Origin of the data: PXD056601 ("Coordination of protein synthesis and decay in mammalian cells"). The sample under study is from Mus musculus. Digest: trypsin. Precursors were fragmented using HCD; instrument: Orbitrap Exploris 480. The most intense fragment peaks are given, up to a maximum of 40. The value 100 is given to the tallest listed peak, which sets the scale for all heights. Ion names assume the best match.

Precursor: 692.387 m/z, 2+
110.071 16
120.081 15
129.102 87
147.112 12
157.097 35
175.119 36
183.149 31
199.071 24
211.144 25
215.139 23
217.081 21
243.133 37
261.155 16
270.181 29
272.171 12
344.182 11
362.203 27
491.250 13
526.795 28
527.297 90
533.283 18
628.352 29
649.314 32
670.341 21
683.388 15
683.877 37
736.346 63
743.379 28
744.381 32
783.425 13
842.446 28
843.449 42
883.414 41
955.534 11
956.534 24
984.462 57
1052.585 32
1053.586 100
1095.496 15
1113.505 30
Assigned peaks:
* 175.119 = y1
* 628.352 = y11^2
* 1053.586 = y9-H2O
* 527.297 = y9-H2O^2
* 683.388 = parent-H2O^2
* 683.877 = parent-NH3^2
Top hit: QLALIGDDINRR
Conf.: 60%
Observed mass: 1382.759 Da